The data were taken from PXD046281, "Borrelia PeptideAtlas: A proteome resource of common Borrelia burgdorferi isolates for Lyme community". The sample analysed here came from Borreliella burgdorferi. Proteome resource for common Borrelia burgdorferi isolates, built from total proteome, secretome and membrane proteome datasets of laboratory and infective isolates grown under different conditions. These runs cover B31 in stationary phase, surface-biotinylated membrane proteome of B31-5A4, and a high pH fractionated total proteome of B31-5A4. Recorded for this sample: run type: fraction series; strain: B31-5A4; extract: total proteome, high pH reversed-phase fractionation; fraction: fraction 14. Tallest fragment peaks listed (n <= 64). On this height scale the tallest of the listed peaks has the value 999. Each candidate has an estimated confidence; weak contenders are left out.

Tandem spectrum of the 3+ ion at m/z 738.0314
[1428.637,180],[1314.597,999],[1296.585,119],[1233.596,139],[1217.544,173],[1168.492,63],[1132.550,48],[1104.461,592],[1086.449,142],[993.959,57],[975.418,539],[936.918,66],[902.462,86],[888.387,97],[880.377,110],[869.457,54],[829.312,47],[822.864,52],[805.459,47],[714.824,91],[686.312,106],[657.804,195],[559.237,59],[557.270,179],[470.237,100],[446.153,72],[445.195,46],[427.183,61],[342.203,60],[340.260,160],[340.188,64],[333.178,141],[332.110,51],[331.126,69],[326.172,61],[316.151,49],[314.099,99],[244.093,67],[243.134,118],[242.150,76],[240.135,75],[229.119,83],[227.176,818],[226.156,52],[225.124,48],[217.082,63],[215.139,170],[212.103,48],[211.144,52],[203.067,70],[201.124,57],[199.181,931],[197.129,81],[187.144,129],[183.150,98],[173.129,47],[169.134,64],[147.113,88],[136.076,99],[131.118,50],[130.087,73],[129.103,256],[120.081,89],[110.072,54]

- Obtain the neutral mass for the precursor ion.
  By the relation M = (m/z − 1.00728) × 3, M is 2211.072 Da.

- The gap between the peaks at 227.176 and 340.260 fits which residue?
  Spacing 113.084 -> leucine or isoleucine (L/I), residue mass 113.084.

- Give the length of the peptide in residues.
  Residues: 19.

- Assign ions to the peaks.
  147.113 y1 +K
333.178 y3 +GE
470.237 y4 +H
557.270 y5 +S
686.312 y6 +E
888.387 y7 +W(ox)
975.418 y8 +S
1104.461 y9 +E
1217.544 y10 +I
1314.597 y11 +P
657.804 y11++
1428.637 y12 +N
714.824 y12++
822.864 y14++ +SE
880.377 y15++ +D
936.918 y16++ +L
227.176 b2 +IL
340.260 b3 +L
129.103 y1-H2O
130.087 y1-NH3
316.151 y3-NH3
1086.449 y9-H2O
1296.585 y11-H2O
199.181 a2
183.150 internal PI-CO
201.124 internal LD-CO
203.067 internal DS
211.144 internal PI
212.103 internal NP
215.139 internal IE-CO
217.082 internal SE
225.124 internal IE-H2O
229.119 internal LD
243.134 internal IE
244.093 internal EN
314.099 internal DSE-H2O
331.126 internal SEN
332.110 internal DSE
340.188 internal PIE
342.203 internal LLD
445.195 internal LDSE
446.153 internal DSEN
110.072 immonium H

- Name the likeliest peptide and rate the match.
  ILLLDSENPIESW(ox)ESHGEK, probability 0.99

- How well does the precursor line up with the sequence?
  Calculated m/z: 738.0305; error: +1.3 ppm.

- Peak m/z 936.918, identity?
  m/z 936.918 corresponds to y16++, i.e. the last 16 residues (LDSENPIESWESHGEK), charge 2+.

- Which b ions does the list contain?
  b2 and b3.

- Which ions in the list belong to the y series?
  y1, y3, y4, y5, y6, y7, y8, y9, y10, y11, y12, y14, y15 and y16.